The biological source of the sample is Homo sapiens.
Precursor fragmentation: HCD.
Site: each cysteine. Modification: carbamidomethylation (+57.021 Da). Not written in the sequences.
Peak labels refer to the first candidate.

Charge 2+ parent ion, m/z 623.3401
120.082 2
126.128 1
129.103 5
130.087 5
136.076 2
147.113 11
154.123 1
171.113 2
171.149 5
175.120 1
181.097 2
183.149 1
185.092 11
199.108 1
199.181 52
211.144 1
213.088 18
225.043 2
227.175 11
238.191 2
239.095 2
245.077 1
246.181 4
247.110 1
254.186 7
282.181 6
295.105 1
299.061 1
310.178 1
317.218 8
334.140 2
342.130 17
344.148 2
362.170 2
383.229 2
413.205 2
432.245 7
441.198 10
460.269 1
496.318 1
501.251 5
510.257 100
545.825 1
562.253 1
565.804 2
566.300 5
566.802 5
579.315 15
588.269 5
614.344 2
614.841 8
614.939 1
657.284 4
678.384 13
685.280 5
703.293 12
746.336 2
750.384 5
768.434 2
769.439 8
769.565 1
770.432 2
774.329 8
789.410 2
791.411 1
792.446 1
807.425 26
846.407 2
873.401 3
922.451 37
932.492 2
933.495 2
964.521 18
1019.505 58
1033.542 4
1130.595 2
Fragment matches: y1 = 147.113, y2 = 246.181, y3 = 317.218, y4 = 432.245, y5 = 579.315, y6 = 678.384, y7 = 807.425, y8 = 922.451, y9 = 1019.505, y9^2 = 510.257, y10^2 = 566.802, b2 = 227.175, y1-H2O = 129.103, y1-NH3 = 130.087, y7-H2O = 789.410, y9-H2O^2 = 501.251, a2 = 199.181, parent-H2O^2 = 614.344, int. AV = 171.113, int. IP-CO = 183.149, int. PD-CO = 185.092, int. IP = 211.144, int. PD = 213.088, int. DE = 245.077, int. FDA = 334.140, int. PDE = 342.130, int. DEV = 344.148, int. VFD = 362.170, int. PDEV = 441.198, int. PDEVF = 588.269, int. PDEVFD = 703.293, F immonium = 120.082
Leading candidate: LIPDEVFDAVK, very strong
Elemental formula: C58H92N12O18
Calculated monoisotopic mass: 1244.6653 Da
Mass error: +0.3 ppm
Bonds covered: 10 of 10
Organism: Homo sapiens
Precursor neutral mass: 1244.666 Da